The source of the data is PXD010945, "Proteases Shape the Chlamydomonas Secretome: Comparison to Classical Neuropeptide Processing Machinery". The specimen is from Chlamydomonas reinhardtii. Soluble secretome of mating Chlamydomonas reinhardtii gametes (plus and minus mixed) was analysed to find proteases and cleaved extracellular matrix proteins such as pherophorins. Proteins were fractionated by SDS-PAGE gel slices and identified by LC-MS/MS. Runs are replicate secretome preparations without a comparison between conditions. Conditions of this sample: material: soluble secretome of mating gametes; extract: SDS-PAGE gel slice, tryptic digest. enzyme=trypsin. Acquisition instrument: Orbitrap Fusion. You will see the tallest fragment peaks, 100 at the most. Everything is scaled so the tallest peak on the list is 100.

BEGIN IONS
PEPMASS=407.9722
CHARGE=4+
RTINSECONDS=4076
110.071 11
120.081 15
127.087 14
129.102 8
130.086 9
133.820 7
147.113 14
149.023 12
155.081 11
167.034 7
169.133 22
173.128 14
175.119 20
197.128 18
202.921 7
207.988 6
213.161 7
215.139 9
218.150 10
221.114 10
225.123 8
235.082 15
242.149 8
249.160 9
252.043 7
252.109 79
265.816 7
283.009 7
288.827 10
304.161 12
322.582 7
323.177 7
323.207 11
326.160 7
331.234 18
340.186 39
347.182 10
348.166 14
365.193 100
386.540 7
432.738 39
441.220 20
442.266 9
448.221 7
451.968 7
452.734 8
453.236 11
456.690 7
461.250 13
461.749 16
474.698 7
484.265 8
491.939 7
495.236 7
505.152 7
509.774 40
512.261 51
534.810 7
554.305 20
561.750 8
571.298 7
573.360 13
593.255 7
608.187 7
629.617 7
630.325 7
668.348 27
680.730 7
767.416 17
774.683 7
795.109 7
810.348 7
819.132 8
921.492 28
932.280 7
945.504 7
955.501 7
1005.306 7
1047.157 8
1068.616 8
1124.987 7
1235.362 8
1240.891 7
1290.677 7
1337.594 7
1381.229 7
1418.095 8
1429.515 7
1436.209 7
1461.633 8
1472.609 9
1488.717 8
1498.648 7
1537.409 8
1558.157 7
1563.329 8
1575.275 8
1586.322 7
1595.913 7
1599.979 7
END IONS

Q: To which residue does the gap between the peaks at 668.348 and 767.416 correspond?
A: The separation is 99.068, consistent with valine (V) at residue mass 99.068.

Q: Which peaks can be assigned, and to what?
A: 175.119 y1, 304.161 y2, 441.220 y3, 221.114 y3^2+, 554.305 y4, 668.348 y5, 767.416 y6, 432.738 y7^2+, 288.827 y7^3+, 921.492 y8, 461.250 y8^2+, 509.774 y9^2+, 340.186 y9^3+, 252.109 b2, 365.193 b3, 512.261 b4, 452.734 y8-NH3^2+, 235.082 b2-NH3, 347.182 b3-H2O, 348.166 b3-NH3, 495.236 b4-NH3, 484.265 a4, 127.087 int. PG-CO, 155.081 int. PG, 169.133 int. VP-CO, 197.128 int. VP, 110.071 H immonium, 120.081 F immonium

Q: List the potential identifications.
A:
  NHLFVPGPVNIHER: 0.99

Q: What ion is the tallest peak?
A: The ion observed at m/z 365.193 is b3. It represents the first 3 residues (NHL), charge 1+.

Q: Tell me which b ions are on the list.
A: b2, b3 and b4.

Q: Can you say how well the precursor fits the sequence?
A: Calculated m/z: 407.9719; error: +0.8 ppm.